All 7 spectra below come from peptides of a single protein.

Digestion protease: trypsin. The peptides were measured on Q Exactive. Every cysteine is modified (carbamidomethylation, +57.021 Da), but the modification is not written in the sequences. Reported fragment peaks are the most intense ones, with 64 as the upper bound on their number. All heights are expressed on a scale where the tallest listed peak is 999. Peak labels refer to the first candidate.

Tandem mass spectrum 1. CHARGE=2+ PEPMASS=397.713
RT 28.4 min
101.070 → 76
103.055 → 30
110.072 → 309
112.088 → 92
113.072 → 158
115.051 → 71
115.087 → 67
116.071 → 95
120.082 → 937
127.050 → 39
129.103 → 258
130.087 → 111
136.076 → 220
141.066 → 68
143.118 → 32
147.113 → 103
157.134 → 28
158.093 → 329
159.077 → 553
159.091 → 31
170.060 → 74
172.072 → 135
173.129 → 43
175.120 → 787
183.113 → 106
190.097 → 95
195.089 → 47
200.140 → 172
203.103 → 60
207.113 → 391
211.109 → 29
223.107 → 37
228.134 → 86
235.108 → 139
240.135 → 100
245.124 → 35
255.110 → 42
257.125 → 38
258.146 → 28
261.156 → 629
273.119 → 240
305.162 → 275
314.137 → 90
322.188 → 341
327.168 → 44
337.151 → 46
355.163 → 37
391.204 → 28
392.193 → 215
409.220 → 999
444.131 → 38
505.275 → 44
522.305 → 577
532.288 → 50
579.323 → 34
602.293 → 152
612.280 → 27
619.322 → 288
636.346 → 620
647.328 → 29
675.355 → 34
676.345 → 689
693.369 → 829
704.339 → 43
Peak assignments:
y1 +R 175.120
y2 +F 322.188
y3 +S 409.220
y4 +L 522.305
y5 +N 636.346
y6 +G 693.369
b2 +TG 159.077
b3 +N 273.119
y1-NH3 158.093
y2-NH3 305.162
y3-NH3 392.193
y4-NH3 505.275
y5-NH3 619.322
y6-H2O 675.355
y6-NH3 676.345
b2-H2O 141.066
b3-H2O 255.110
b6-H2O 602.293
a3 245.124
int. GN 172.072
int. NL-CO 200.140
int. SF-CO 207.113
int. NL 228.134
int. SF 235.108
imm(R-NH3) 112.088
imm(F) 120.082
Sequences that fit:
#1 TGNLSFR (99%)

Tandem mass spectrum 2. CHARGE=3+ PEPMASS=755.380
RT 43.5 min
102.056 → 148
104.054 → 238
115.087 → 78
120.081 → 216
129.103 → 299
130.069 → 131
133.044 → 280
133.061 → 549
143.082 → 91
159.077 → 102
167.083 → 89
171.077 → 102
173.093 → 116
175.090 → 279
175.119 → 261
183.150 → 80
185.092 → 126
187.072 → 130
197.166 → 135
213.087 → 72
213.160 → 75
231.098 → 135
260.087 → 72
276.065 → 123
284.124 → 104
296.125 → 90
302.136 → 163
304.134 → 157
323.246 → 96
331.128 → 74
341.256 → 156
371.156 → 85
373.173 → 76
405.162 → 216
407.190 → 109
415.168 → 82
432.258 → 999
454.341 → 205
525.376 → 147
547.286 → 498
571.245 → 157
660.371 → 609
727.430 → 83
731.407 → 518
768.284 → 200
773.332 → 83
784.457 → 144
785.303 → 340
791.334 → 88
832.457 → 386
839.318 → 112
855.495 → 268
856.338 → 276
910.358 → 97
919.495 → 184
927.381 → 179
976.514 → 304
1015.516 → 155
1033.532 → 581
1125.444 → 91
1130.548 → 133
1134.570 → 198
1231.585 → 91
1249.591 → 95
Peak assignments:
y1 +R 175.119
y4 +GSL 432.258
y5 +D 547.286
y6 +L 660.371
y7 +A 731.407
y8 +T 832.457
y9 +S 919.495
y10 +G 976.514
y11 +G 1033.532
y12 +T 1134.570
y13 +D 1249.591
b3 +KLV 341.256
b4 +I 454.341
b5 +A 525.376
b7 +SD 727.430
b8 +G 784.457
b9 +A 855.495
b10 +C 1015.516
b11 +D 1130.548
b12 +T 1231.585
b3-H2O 323.246
int. AS 159.077
int. TA 173.093
int. LV 213.160
int. SDG 260.087
int. CD 276.065
int. ASDG 331.128
int. LDGS 373.173
imm(C(cam)) 133.044
Sequences that fit:
#1 KLVIASDGACDTGGSTALDGSLR (99%)

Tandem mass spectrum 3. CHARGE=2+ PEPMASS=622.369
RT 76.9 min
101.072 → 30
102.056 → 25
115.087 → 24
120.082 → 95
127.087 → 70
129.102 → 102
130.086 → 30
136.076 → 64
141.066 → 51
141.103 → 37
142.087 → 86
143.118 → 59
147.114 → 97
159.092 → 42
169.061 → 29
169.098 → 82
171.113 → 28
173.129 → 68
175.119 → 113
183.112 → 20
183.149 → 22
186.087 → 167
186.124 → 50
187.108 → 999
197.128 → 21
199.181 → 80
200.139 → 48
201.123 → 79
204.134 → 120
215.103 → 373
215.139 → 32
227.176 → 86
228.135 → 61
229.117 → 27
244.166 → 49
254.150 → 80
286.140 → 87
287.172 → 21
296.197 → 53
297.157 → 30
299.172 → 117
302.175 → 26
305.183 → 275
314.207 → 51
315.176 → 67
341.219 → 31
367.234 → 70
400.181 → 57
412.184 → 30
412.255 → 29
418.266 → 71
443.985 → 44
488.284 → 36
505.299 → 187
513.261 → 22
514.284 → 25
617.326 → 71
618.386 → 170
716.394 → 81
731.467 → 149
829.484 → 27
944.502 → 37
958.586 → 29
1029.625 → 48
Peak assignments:
y1 +K 147.114
y2 +G 204.134
y3 +T 305.183
y4 +I 418.266
y5 +S 505.299
y6 +L 618.386
y7 +L 731.467
y9 +NL 958.586
y10 +A 1029.625
b2 +DV 215.103
b3 +A 286.140
b4 +N 400.181
b5 +L 513.261
y1-H2O 129.102
y1-NH3 130.086
y2-H2O 186.124
y3-H2O 287.172
a2 187.108
int. VA-CO 143.118
int. VA 171.113
int. LS-CO 173.129
int. LS-H2O 183.112
int. AN 186.087
int. IT-H2O 197.128
int. LL-CO 199.181
int. NL-CO 200.139
int. LS 201.123
int. IT 215.139
int. LL 227.176
int. NL 228.135
int. LLS-H2O 296.197
int. ANL 299.172
int. LLS 314.207
int. NLL 341.219
int. ANLL 412.255
Sequences that fit:
#1 DVANLLLSITGK (99%)

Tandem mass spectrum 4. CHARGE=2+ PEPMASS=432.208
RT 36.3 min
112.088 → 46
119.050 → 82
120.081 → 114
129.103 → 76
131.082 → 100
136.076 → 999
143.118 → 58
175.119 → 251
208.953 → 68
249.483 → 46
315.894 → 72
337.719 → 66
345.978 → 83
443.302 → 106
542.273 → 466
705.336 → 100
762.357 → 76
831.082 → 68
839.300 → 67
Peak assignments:
y1 +R 175.119
y4 +GFY 542.273
y5 +Y 705.336
y6 +G 762.357
a2 131.082
imm(R-NH3) 112.088
imm(F) 120.081
imm(Y) 136.076
Sequences that fit:
#1 TGYGFYR (98%)

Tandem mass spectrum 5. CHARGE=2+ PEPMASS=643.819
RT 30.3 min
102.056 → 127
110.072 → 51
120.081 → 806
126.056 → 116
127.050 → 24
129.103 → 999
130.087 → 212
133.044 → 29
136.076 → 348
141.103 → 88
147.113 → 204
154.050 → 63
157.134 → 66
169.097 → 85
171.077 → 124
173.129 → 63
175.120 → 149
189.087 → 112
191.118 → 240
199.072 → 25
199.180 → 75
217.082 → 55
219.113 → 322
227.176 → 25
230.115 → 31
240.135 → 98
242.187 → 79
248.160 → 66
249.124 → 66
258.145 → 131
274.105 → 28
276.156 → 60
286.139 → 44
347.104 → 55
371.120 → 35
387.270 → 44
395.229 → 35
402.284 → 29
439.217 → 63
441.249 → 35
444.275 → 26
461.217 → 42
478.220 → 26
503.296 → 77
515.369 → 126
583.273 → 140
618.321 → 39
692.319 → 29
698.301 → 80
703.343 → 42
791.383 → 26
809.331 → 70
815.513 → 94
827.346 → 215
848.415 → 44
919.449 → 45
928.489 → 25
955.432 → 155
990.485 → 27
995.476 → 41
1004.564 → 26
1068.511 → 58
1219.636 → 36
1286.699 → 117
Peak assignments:
y1 +K 147.113
y2 +E 276.156
y3 +Y 439.217
y5 +GS 583.273
y6 +D 698.301
y7 +E 827.346
y8 +K 955.432
y8++ 478.220
y9 +L 1068.511
b2 +FA 219.113
b8 848.415
y1-H2O 129.103
y1-NH3 130.087
y2-H2O 258.145
y7-H2O 809.331
a2 191.118
int. LK 242.187
imm(E) 102.056
imm(F) 120.081
imm(Y) 136.076
Sequences that fit:
#1 FALKEDGSYEK (99%)

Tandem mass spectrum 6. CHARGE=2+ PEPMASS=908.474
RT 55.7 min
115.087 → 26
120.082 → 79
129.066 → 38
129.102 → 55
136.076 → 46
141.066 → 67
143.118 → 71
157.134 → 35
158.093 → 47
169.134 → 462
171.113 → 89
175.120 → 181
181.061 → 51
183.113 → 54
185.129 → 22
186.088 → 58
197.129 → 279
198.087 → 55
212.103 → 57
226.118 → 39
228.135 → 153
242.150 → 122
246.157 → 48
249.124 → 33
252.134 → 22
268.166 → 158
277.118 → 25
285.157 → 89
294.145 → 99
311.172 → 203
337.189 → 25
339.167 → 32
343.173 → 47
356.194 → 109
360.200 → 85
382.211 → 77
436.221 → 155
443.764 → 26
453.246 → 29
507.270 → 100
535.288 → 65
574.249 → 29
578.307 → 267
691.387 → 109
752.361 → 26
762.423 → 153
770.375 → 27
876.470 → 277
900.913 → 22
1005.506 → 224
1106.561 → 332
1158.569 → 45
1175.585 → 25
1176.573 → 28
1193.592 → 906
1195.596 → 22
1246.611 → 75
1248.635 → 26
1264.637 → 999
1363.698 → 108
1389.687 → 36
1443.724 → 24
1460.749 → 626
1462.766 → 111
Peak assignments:
y1 +R 175.120
y2 +A 246.157
y3 +N 360.200
y4 +F 507.270
y5 +A 578.307
y6 +I 691.387
y7 +A 762.423
y8 +N 876.470
y9 +E 1005.506
y10 +T 1106.561
y11 +S 1193.592
y12 +A 1264.637
y13 +V 1363.698
y14 +P 1460.749
b2 +AG 129.066
b3 +L 242.150
b4 +N 356.194
b5 +P 453.246
y1-NH3 158.093
y3-NH3 343.173
y11-H2O 1175.585
y11-NH3 1176.573
y12-H2O 1246.611
y14-NH3 1443.724
b4-NH3 339.167
b5-NH3 436.221
b6-NH3 535.288
int. GL-CO 143.118
int. AI-CO 157.134
int. PV-CO 169.134
int. GL 171.113
int. AI 185.129
int. NA 186.088
int. PV 197.129
int. NP 212.103
int. LN 228.135
int. PVA 268.166
int. GLN 285.157
int. NPV 311.172
int. GLNP 382.211
imm(F) 120.082
Sequences that fit:
#1 AGLNPVASTENAIAFNAR (99%)

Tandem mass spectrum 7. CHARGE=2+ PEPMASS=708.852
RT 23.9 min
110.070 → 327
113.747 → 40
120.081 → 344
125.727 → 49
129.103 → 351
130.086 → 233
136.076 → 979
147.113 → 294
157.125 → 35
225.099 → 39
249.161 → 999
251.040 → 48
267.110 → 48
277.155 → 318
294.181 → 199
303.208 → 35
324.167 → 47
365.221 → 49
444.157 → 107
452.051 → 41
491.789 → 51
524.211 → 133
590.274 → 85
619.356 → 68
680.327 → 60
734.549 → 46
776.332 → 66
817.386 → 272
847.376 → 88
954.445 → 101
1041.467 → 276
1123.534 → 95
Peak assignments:
y1 +K 147.113
y2 +F 294.181
y3 +A 365.221
y6 +EGE 680.327
y7 +H 817.386
y8 +H 954.445
b2 +YI 277.155
y1-H2O 129.103
y1-NH3 130.086
a2 249.161
int. SH 225.099
int. HE 267.110
int. VSH 324.167
imm(H) 110.070
imm(F) 120.081
imm(Y) 136.076
Sequences that fit:
#1 YIVSHHEGEAFK (99%)

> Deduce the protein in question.
Lipoprotein (HMPREF9195_01319, A0AA87NMA6, Treponema medium).

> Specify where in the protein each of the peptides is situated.
DVANLLLSITGK (130-141), AGLNPVASTENAIAFNAR (377-394), TGNLSFR (442-448), FALKEDGSYEK (539-549), YIVSHHEGEAFK (716-727), TGYGFYR (762-768), KLVIASDGACDTGGSTALDGSLR (776-798).

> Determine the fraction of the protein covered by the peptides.
11% of the protein: 90 of 837 residues.